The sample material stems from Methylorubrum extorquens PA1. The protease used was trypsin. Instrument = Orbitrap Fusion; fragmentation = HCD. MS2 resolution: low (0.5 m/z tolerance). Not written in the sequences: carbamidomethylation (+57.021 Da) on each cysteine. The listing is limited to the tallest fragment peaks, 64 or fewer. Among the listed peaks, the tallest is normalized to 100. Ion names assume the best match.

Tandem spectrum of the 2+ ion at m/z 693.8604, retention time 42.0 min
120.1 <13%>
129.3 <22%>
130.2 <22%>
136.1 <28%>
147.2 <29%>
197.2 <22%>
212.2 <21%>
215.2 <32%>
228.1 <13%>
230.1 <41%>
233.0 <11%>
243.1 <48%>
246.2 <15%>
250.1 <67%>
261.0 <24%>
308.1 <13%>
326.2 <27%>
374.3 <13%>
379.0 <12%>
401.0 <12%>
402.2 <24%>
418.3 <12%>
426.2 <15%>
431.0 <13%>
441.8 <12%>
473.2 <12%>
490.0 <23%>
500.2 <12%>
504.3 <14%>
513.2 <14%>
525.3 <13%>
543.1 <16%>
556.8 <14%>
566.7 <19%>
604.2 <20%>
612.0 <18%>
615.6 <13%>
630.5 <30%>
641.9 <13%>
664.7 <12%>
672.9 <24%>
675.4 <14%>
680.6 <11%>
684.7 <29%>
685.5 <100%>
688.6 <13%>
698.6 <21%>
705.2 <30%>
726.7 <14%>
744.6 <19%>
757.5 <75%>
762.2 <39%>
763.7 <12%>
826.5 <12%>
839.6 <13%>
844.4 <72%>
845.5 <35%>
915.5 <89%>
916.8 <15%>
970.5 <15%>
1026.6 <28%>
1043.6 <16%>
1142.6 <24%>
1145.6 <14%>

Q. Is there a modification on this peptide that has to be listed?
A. Nope.

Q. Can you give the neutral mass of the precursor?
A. That works out to 1385.706 Da: (m/z − 1.00728) × 2.

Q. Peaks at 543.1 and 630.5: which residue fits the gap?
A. Gap of 87.4 observed, consistent with residue mass 87.0 for serine (S).

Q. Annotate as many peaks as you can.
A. 147.2 y1; 215.2 a2; 243.1 b2; 326.2 b3-H2O; 402.2 y4; 525.3 b5-H2O; 543.1 b5; 630.5 b6; 757.5 y7; 826.5 y8-H2O; 844.4 y8; 845.5 y8 M+1; 915.5 y9; 1043.6 y10

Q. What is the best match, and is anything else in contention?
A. ELTQASPEELAAK
Confidence: very high

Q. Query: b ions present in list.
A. b2, b5 and b6.

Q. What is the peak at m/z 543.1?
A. m/z 543.1 is due to b5, that is, the first 5 residues (ELTQA), charge 1+.